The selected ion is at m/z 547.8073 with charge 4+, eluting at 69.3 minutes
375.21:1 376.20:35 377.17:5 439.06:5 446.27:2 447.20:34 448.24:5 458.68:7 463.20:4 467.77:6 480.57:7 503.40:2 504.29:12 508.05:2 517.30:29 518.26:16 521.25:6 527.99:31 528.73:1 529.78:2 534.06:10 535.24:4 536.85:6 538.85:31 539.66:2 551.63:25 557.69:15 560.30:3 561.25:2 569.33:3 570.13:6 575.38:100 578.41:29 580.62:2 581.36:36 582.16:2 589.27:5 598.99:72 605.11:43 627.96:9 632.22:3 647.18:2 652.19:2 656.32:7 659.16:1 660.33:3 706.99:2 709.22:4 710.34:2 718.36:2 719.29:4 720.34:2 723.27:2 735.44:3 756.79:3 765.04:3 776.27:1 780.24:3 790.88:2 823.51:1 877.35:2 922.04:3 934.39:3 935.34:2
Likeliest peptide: [TMT6plex]-AGYPTGTGVGPQAAAAAAAK[TMT6plex] [99%]
Modified residues: a TMT 6/10/11-plex tag on the N-terminus and a TMT 6/10/11-plex tag on K20
Elemental formula: C91[13C]8H160N24[15N]2O29
Precursor mass error: -2.4 ppm
Explained intensity: 30%
Backbone bonds with an ion: 11 of 19
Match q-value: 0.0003
Organism: Homo sapiens
Residues whose order the peaks leave open: A1-Y3, P4-T5, G10-A15
Identified fragments:
- 376.20: y1
- 447.20: y2
- 518.26: y3
- 589.27: y4
- 660.33: y5
- 578.41: y11++
- 627.96: y12++
- 656.32: y13++
- 706.99: y14++
- 735.44: y15++
- 521.25: b3
- 719.29: b5
- 934.39: b8
- 517.30: b9++
- 377.17: y1 isotope
- 448.24: y2 isotope
- 720.34: b5 isotope
- 935.34: b8 isotope

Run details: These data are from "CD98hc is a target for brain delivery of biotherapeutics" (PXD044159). This one is from Homo sapiens. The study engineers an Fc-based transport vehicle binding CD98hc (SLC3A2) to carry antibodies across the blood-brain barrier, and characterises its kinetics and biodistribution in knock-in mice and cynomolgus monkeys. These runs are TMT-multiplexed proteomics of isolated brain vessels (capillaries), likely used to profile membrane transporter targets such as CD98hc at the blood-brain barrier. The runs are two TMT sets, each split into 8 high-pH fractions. Digestion of the proteins employed trypsin. Acquired on Orbitrap Fusion with CID. Expect fragment mass errors of up to 0.5 m/z.